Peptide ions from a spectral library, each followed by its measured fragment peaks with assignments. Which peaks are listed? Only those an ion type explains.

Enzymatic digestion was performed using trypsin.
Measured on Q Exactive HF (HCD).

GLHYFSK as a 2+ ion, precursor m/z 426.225
110.072 999 immonium H
120.081 103 immonium F
129.103 514 y1-H2O
130.087 294 y1-NH3
136.076 236 immonium Y
143.118 594 a2
147.113 268 y1
171.113 74 b2
216.135 126 y2-H2O
234.146 361 y2
251.150 46 LH internal
273.135 265 HY-CO internal
283.145 101 YF-CO internal
290.162 246 b3-H2O
301.130 393 HY internal
308.172 347 b3
311.141 60 YF internal
332.165 51 y5-H2O²⁺
341.172 425 y5²⁺
381.215 195 y3
443.242 50 a4
448.199 96 HYF internal
471.235 87 b4
535.228 52 HYFS internal
544.277 257 y4
618.302 41 b5
663.325 33 y5-H2O
681.335 120 y5
Confidence in the match: 98%

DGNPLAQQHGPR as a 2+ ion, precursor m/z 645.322
110.072 186 immonium H
145.060 44 a2
172.072 51 GN internal
173.056 169 b2
175.119 100 y1
183.149 323 PL-CO internal
211.144 181 PL internal
269.087 85 b3-H2O
272.171 118 y2
282.181 93 PLA internal
287.098 324 b3
329.192 348 y3
367.124 105 b4-NH3
384.150 135 b4
397.207 149 y7²⁺
410.240 47 PLAQ internal
453.748 110 y8²⁺
466.252 246 y4
480.208 120 b5-NH3
493.763 72 y9-NH3²⁺
502.275 793 y9²⁺
551.246 49 b6-NH3
559.297 45 y10²⁺
594.310 229 y5
636.808 46 precursor-NH3²⁺
675.353 45 PLAQQH internal
722.370 427 y6
776.373 96 y7-NH3
793.406 999 y7
906.491 281 y8
986.524 43 y9-NH3
1003.543 525 y9
Confidence in the match: 99%

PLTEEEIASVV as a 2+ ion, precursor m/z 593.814
102.055 446 immonium E
118.086 269 y1
183.149 262 a2
199.144 136 y2-H2O
211.144 224 b2
217.154 255 y2
294.180 127 b3-H2O
312.191 176 b3
388.136 105 EEE internal
423.223 112 b4-H2O
441.234 194 b4
570.277 287 b5
681.306 195 b6-H2O
699.318 999 b6
794.390 103 b7-H2O
812.402 241 b7
Confidence in the match: 99%